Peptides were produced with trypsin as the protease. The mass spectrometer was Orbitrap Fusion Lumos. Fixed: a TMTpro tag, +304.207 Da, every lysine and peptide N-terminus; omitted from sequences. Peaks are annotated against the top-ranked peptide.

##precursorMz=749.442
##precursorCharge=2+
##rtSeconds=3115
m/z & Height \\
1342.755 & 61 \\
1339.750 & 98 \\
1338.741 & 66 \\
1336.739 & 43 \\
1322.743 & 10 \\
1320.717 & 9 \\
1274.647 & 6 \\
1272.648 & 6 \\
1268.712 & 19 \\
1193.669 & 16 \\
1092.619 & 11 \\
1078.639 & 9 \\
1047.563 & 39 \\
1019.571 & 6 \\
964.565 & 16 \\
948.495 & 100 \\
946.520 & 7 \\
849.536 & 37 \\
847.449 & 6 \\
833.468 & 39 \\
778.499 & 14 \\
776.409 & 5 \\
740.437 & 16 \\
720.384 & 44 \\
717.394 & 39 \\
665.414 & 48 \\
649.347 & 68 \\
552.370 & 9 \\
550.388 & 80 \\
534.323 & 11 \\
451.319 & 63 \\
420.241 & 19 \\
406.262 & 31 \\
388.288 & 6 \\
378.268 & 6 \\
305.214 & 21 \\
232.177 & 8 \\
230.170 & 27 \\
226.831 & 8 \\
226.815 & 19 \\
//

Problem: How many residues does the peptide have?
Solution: Length: 8 residues.

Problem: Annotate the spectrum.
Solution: 305.214 -> intact tag | 378.268 -> a1 | 406.262 -> b1 | 451.319 -> y1 | 534.323 -> b2 | 550.388 -> y2 | 649.347 -> b3 | 665.414 -> y3 | 720.384 -> b4 | 740.437 -> precursor-H2O++ | 778.499 -> y4 | 833.468 -> b5 | 849.536 -> y5 | 948.495 -> b6 | 964.565 -> y6 | 1019.571 -> a7 | 1047.563 -> b7 | 1092.619 -> y7

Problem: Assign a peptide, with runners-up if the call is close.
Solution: TQDAIDVK
Reliability: near certain

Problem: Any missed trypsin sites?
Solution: There are none.

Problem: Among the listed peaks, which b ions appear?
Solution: b1, b2, b3, b4, b5, b6 and b7.

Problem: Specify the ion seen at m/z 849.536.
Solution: m/z 849.536: y5, the last 5 residues (AIDVK), charge 1+.